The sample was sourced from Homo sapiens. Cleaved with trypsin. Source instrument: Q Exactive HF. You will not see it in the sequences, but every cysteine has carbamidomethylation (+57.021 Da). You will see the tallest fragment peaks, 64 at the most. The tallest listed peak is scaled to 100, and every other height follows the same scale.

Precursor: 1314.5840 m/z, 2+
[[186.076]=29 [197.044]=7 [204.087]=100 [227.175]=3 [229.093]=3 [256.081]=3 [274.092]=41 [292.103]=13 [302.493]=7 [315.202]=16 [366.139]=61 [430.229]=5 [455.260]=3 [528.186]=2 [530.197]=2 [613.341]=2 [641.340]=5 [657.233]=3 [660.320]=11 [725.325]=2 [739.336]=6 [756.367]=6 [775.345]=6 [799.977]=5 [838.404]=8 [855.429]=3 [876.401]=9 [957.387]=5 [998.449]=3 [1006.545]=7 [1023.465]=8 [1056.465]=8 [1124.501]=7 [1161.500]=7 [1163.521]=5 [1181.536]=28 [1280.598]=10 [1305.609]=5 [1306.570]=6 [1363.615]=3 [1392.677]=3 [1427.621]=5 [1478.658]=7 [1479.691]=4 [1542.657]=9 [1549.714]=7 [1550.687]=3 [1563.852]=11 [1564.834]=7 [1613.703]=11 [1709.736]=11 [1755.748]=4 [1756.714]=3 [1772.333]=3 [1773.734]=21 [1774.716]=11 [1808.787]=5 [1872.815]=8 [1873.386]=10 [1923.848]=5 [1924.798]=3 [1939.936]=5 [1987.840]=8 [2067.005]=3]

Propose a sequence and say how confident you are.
{"LLNNWDVCADM[Oxidation]VGTFTDTEDPAK": "99%"}

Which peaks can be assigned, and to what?
315.202 → y3
430.229 → y4
660.320 → y6
775.345 → y7
876.401 → y8
1023.465 → y9
1124.501 → y10
1181.536 → y11
1280.598 → y12
1427.621 → y13
1542.657 → y14
1613.703 → y15
1773.734 → y16
1872.815 → y17
1987.840 → y18
227.175 → b2
455.260 → b4
641.340 → b5
756.367 → b6
855.429 → b7
1163.521 → y11-H2O
1478.658 → y14-CH4SO
1709.736 → y16-CH4SO
1756.714 → y16-NH3
1808.787 → y17-CH4SO
739.336 → b6-NH3
838.404 → b7-NH3
998.449 → b8-NH3
613.341 → a5
530.197 → internal-NNWD

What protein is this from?
Retinol-binding protein 4 (RBP4, P02753), residues 81 to 103.

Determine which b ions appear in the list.
b2, b4, b5, b6 and b7.

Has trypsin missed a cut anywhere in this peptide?
Zero missed sites.

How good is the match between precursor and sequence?
The calculated m/z comes out at 1314.5833, for an error of +0.6 ppm.